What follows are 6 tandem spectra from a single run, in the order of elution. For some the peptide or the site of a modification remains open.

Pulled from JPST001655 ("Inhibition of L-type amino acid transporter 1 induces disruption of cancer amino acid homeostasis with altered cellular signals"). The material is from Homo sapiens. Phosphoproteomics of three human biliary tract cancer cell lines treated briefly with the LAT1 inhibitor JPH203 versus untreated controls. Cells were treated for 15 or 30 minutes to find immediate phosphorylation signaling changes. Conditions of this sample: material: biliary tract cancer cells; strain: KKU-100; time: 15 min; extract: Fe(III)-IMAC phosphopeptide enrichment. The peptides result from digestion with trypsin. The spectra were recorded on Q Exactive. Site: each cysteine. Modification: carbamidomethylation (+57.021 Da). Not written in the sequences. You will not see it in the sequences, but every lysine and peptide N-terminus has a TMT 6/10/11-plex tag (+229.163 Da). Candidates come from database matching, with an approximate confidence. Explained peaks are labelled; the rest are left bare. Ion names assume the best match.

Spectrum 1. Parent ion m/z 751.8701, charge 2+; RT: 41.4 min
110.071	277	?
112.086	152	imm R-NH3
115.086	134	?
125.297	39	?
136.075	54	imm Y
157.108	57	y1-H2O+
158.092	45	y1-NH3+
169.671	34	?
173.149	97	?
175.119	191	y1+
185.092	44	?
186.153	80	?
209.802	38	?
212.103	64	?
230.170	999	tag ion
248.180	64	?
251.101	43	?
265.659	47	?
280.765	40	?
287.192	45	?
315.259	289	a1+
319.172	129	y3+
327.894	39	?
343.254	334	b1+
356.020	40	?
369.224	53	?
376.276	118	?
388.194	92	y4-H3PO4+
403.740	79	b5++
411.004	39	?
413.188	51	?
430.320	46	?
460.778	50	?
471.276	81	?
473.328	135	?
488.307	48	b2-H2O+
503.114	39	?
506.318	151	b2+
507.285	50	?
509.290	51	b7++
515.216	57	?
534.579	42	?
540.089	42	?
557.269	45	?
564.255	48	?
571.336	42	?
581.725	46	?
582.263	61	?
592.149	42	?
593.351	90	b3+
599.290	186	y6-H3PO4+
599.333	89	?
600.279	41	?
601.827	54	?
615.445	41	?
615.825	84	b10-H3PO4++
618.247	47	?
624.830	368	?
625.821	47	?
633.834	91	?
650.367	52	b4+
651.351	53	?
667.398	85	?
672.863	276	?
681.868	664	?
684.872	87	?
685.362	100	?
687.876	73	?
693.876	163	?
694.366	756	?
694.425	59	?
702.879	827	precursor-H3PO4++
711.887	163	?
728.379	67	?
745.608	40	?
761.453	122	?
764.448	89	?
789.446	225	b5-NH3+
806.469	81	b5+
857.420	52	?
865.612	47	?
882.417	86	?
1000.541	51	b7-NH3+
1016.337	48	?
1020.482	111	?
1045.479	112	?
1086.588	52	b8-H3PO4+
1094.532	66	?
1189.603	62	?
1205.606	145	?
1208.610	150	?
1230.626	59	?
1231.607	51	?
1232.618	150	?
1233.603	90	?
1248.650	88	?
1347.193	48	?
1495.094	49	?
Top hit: LYSGRPNS[Phospho]GSR (95%); or LYSGRPNSGS[Phospho]R (5%)
Taxon: Homo sapiens

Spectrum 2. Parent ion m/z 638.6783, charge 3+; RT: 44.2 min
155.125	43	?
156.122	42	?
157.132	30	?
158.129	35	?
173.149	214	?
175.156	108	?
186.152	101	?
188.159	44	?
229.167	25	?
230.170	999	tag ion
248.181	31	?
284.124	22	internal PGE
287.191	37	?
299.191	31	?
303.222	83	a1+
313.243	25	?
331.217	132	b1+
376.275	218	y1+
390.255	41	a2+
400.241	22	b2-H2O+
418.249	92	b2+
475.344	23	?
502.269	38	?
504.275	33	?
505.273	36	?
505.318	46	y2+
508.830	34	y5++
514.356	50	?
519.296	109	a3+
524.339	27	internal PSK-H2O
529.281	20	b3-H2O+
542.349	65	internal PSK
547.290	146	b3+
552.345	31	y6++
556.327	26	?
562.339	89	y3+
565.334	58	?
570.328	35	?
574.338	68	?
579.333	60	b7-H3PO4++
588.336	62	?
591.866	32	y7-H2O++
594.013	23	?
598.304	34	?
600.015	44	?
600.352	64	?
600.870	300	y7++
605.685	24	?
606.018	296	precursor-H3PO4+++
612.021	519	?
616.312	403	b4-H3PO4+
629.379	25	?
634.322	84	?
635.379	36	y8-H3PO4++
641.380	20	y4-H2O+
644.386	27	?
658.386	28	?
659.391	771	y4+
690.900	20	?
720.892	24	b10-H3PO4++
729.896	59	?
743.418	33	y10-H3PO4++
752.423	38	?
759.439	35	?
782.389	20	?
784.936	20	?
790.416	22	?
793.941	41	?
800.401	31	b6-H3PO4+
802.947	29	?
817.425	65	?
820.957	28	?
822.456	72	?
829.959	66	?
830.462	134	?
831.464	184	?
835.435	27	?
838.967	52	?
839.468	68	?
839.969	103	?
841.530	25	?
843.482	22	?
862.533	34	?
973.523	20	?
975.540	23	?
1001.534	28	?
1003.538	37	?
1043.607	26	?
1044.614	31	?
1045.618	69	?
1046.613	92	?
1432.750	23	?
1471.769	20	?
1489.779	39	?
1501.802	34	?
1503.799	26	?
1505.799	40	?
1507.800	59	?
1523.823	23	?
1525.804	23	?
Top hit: TSES[Phospho]PSKPGEK (90%); or TSESPS[Phospho]KPGEK (5%)
Taxon: Homo sapiens

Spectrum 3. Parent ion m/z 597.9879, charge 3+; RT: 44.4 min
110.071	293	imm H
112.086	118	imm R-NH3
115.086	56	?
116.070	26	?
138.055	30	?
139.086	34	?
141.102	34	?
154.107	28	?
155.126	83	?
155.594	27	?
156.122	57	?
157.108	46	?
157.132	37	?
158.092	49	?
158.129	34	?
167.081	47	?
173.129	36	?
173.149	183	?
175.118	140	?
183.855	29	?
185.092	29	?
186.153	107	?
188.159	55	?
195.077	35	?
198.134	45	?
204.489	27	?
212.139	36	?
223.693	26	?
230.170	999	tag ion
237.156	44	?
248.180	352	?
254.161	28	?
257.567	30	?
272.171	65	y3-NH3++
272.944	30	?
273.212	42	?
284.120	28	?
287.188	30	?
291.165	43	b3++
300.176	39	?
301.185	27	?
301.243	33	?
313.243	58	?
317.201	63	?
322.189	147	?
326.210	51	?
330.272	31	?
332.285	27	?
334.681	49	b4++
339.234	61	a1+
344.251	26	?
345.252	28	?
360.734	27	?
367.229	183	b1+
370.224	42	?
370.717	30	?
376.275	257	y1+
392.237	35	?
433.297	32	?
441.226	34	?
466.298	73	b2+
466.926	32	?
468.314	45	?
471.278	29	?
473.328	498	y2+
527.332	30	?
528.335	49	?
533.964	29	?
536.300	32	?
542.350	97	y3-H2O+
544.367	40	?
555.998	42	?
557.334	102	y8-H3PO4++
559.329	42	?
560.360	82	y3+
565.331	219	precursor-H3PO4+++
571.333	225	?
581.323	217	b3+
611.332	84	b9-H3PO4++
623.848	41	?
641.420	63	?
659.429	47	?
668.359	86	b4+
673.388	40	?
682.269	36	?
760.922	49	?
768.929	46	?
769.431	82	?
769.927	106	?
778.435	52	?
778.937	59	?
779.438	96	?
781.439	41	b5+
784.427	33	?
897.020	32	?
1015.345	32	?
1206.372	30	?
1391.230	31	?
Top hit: HVDSLS[Phospho]QRSPK (50%); or HVDSLSQRS[Phospho]PK (45%)
Taxon: Homo sapiens

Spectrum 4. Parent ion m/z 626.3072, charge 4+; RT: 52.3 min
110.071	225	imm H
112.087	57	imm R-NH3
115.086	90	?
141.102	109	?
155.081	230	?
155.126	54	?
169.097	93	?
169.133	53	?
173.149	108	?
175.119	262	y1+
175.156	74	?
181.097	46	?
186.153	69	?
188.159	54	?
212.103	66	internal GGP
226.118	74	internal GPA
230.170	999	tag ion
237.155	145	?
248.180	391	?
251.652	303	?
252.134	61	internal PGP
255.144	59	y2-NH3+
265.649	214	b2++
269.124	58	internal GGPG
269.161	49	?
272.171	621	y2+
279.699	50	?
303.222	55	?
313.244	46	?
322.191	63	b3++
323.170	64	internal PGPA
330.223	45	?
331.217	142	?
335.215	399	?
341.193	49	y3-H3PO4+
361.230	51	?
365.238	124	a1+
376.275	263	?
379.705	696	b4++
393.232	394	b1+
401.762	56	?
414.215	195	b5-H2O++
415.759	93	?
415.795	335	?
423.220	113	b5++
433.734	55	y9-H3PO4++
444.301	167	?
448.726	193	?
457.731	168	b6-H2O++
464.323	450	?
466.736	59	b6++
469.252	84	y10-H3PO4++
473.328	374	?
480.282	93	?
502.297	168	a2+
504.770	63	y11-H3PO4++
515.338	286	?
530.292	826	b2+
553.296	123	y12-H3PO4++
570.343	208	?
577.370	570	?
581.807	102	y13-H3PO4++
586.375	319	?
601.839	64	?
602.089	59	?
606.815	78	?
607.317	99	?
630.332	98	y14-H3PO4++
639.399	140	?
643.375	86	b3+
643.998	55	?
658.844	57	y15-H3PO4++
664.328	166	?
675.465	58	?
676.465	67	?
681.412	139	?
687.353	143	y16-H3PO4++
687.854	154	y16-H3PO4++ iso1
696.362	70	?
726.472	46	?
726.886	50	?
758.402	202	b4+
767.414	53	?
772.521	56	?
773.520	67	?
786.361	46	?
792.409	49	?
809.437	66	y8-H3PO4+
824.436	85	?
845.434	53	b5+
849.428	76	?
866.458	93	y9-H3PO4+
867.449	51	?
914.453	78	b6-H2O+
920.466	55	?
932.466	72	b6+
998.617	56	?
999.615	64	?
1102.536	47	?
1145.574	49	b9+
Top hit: YHLDSSVGGPGPAAGPGGTRS[Phospho]PR (98%)
Taxon: Homo sapiens

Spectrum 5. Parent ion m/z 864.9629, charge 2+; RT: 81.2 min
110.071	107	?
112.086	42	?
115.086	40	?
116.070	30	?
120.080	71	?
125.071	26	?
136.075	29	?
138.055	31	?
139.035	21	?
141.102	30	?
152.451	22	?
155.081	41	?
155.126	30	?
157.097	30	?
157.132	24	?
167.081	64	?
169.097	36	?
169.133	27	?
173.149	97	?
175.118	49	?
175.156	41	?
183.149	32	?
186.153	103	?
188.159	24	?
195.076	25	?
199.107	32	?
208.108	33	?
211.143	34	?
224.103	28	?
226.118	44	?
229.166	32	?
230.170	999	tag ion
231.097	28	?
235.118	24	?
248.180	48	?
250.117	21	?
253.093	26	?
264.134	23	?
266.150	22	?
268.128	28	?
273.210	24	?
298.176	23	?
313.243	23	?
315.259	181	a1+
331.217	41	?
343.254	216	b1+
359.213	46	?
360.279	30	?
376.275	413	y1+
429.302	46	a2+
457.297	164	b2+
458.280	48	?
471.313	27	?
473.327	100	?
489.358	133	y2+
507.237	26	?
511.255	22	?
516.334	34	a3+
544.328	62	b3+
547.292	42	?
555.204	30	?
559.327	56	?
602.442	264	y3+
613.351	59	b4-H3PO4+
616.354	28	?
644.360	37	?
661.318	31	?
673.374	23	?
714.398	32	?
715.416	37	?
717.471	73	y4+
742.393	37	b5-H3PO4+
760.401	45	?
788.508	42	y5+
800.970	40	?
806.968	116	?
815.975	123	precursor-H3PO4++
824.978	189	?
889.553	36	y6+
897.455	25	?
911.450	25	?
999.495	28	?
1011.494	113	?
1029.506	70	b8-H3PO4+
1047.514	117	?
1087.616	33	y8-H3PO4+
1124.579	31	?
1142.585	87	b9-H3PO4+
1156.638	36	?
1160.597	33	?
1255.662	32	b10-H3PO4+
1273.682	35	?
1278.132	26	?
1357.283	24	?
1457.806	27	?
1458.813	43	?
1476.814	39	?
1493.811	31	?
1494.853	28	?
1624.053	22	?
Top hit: LNSS[Phospho]ETADLLK (80%); or LNSSET[Phospho]ADLLK (20%)
Taxon: Homo sapiens

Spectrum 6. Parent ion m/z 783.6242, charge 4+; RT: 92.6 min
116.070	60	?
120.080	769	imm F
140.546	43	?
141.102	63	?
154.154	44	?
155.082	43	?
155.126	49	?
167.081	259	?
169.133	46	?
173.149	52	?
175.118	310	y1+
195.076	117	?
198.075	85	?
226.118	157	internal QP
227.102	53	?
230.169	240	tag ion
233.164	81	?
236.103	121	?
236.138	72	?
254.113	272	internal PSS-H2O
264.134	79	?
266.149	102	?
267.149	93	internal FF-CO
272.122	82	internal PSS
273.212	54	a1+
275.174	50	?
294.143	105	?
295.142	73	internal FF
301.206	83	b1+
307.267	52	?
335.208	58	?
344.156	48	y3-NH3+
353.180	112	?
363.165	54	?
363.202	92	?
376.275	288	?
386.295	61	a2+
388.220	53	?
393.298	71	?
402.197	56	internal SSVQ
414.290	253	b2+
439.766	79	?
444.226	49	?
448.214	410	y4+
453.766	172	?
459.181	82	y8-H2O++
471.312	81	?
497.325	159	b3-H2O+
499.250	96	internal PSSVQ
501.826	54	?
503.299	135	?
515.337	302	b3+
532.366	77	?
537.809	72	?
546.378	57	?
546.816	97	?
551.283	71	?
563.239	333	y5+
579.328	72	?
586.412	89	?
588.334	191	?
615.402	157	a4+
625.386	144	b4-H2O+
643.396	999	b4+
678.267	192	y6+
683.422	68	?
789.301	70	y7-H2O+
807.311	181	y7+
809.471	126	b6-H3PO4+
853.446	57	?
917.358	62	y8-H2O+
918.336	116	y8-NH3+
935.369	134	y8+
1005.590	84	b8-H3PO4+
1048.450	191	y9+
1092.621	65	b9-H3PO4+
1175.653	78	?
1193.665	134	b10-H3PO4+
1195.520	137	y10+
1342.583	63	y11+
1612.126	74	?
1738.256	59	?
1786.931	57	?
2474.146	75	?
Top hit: ALTQPS[Phospho]PVSTPSSVQFFLQEDDSADR (99%)
Taxon: Homo sapiens